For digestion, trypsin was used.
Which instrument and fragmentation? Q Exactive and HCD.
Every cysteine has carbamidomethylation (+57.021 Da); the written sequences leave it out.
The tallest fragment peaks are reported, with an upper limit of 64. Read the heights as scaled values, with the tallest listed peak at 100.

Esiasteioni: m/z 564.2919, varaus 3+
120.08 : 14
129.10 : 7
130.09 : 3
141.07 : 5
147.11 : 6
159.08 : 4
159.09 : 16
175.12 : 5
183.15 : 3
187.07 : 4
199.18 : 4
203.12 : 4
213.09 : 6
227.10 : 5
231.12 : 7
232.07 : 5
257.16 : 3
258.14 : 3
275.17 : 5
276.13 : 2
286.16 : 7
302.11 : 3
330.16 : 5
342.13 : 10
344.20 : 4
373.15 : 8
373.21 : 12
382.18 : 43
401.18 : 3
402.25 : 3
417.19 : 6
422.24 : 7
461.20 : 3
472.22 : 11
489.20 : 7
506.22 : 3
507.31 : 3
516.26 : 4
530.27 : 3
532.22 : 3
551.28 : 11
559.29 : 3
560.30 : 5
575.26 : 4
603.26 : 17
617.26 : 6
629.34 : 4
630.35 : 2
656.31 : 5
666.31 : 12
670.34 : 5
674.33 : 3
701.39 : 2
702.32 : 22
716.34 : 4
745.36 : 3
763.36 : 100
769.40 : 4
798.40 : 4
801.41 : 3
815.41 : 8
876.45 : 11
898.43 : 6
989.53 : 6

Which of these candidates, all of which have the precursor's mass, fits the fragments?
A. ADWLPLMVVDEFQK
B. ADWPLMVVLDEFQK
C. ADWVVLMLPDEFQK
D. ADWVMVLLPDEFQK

D, which is ADWVMVLLPDEFQK. Matched fragment ions of the b and y series: 7 for A, 7 for B, 12 for C and 15 for D.

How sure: firm, 99%
Peaks accounted for: 120.08 -> immonium F; 129.10 -> y1-H2O; 130.09 -> y1-NH3; 147.11 -> y1; 159.08 -> a2; 159.09 -> immonium W; 187.07 -> b2; 203.12 -> internal VM-CO; 213.09 -> internal PD; 231.12 -> internal VM; 257.16 -> y2-H2O; 258.14 -> y2-NH3; 275.17 -> y2; 276.13 -> internal FQ; 286.16 -> internal WV; 302.11 -> internal DW; 342.13 -> internal PDE; 344.20 -> internal MVL; 373.15 -> b3; 382.18 -> y6++; 401.18 -> internal DWV; 417.19 -> internal WVM; 422.24 -> y3; 472.22 -> b4; 489.20 -> internal PDEF; 532.22 -> internal DWVM; 551.28 -> y4; 575.26 -> a5; 603.26 -> b5; 617.26 -> internal PDEFQ; 666.31 -> y5; 674.33 -> a6; 702.32 -> b6; 745.36 -> y6-H2O; 763.36 -> y6; 801.41 -> y13-H2O++; 815.41 -> b7; 876.45 -> y7; 989.53 -> y8